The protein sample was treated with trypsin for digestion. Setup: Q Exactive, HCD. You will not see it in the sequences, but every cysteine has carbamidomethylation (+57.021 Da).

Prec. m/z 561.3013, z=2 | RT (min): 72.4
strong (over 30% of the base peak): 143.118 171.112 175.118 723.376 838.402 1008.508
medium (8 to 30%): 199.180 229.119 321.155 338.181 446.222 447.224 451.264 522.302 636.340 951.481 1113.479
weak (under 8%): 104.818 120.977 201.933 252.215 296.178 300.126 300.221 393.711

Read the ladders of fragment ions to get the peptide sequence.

Precursor neutral mass is 1120.588 Da (m/z 561.3013, charge state 2+).

The y ions, taken from the C-terminus, build up from water plus a proton (19.018):
y1 175.118: +156.100 = R
y2 338.181: +163.063 = Y
y3 451.264: +113.083 = L/I
y4 522.302: +71.038 = A
y5 636.340: +114.038 = N
y6 723.376: +87.036 = S
y7 838.402: +115.026 = D
y8 951.481: +113.079 = L/I
y9 1008.508: +57.027 = G
Delta mass, final y ion to intact peptide (MH+): 113.09 = L/I

So the match is IGIDSNALYR, and its mass works out to 1120.588 Da. These steps cannot tell L from I.

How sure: 0.99
Identified fragments:
m/z 175.118: y1+ +R
m/z 338.181: y2+ +Y
m/z 451.264: y3+ +L
m/z 522.302: y4+ +A
m/z 636.340: y5+ +N
m/z 723.376: y6+ +S
m/z 838.402: y7+ +D
m/z 951.481: y8+ +I
m/z 1008.508: y9+ +G
m/z 171.112: b2+ +IG
m/z 321.155: y2-NH3+
m/z 143.118: a2+
m/z 229.119: int. ID